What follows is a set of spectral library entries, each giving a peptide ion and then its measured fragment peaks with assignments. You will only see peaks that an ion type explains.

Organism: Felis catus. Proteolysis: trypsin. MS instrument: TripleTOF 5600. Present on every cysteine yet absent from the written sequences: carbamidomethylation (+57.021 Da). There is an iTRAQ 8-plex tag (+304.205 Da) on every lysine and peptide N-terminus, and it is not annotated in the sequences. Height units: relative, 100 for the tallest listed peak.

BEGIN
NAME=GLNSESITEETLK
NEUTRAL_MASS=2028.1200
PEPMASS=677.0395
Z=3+
       m/z Intensität  Zuordnung
--------------------------------
  1106.595         13         b8
  1088.585         19     b8-H2O
  1024.574         11         y6
  1005.562         12         b7
   987.532         15     b7-H2O
   892.464         24         b6
   874.467         40     b6-H2O
   805.431         19         b5
   665.440         14         y3
   589.362         25         b3
   564.396         30         y2
   475.314         21         b2
   451.316        100         y1
   447.322         11         a2
   362.234         36         b1
   305.212         15  whole tag
END
Match confidence: very likely